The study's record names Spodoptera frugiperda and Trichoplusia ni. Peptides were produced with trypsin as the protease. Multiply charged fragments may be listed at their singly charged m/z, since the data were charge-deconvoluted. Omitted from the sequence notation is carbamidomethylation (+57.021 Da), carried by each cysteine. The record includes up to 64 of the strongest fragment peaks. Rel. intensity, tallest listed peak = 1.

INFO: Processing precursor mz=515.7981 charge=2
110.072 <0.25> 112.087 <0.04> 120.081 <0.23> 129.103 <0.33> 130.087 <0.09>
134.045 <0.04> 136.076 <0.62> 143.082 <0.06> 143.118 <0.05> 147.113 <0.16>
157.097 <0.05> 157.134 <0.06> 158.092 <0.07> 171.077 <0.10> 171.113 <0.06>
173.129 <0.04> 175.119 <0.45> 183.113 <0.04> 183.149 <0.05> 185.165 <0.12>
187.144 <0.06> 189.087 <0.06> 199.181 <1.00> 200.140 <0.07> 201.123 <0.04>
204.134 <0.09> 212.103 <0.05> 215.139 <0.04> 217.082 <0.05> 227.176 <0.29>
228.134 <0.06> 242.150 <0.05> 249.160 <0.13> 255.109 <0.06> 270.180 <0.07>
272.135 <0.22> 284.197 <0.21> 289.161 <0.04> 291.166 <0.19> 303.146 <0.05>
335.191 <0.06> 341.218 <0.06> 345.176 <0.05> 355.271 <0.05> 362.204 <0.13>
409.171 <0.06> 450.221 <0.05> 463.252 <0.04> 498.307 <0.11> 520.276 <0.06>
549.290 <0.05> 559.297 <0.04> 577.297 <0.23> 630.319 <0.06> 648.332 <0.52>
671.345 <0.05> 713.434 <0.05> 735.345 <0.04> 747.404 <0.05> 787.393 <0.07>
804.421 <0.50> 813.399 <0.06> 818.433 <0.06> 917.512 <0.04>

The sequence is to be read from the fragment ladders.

The precursor at m/z 515.7981, charge 2+, has a neutral mass of 1029.582 Da.

Start at 19.018 (water plus a proton) and follow the y series from the C-terminus:
y1 147.113: +128.095 = K
y2 204.134: +57.021 = G
y3 291.166: +87.032 = S
y4 362.204: +71.038 = A
y5 463.252: +101.048 = T
y6 520.276: +57.024 = G
y7 577.297: +57.021 = G
y8 648.332: +71.035 = A
y9 747.404: +99.072 = V
y10 804.421: +57.017 = G
y11 917.512: +113.091 = L/I
Remainder from the last y ion to MH+: 113.08 = L/I

b series | from N-terminus | start H+ (1.007):
b2 227.176: +226.169 = tentatively L/I + L/I
b3 284.197: +57.021 = G

Matched peptide: LIGVAGGTASGK. Calculated mass: 1029.582 Da. These steps cannot tell L from I.

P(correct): 99%
Interpreted peaks:
199.181,a2
648.332,y8
804.421,y10
129.103,y1-H2O
227.176,b2
577.297,y7
284.197,b3
291.166,y3
147.113,y1
362.204,y4
204.134,y2
130.087,y1-NH3
787.393,y10-NH3
270.180,IGV internal
228.134,GVA internal
520.276,y6
341.218,IGVA internal
171.113,IG internal
630.319,y8-H2O
157.097,GV internal
747.404,y9
345.176,y4-NH3
143.118,IG-CO internal
463.252,y5
917.512,y11